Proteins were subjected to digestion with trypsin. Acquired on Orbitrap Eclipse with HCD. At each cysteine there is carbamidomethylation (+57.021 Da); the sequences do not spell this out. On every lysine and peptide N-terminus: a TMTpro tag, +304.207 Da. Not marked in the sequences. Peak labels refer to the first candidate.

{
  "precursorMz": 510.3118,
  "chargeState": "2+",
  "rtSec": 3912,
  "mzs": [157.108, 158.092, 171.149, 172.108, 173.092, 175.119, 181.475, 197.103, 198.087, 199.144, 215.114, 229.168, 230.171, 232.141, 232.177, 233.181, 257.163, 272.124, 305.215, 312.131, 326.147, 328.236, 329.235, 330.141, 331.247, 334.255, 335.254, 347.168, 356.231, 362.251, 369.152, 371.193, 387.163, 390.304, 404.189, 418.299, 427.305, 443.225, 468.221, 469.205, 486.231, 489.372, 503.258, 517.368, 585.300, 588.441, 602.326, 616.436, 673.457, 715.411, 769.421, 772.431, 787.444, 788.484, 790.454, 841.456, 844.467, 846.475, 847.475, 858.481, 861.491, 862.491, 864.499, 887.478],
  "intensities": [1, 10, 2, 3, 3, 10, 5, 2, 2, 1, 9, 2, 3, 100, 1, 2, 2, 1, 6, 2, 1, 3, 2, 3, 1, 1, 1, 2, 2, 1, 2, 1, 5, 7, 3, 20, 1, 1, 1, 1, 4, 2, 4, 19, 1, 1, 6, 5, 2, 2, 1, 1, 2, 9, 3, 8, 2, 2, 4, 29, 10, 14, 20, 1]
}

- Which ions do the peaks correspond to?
  232.141 (y2), 418.299 (b1), 517.368 (b2), 158.092 (y1-NH3), 175.119 (y1), 215.114 (y2-NH3), 788.484 (b5), 390.304 (a1), 602.326 (y6), 305.215 (intact tag), 616.436 (b3), 387.163 (y4-NH3), 486.231 (y5-NH3), 503.258 (y5), 404.189 (y4), 330.141 (y3-NH3), 673.457 (b4), 489.372 (a2), 171.149 (int VV-CO), 347.168 (y3), 199.144 (int VV), 157.108 (y1-H2O), 371.193 (int VVGD), 272.124 (int VGD), 585.300 (y6-NH3), 588.441 (a3)

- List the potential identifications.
  LVVGDGR - 0.99

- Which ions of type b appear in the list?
  b1, b2, b3, b4 and b5.

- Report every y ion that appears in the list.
  y1, y2, y3, y4, y5 and y6.

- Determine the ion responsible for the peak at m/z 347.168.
  mz=347.168; ion=y3; description=the last 3 residues (DGR), charge 1+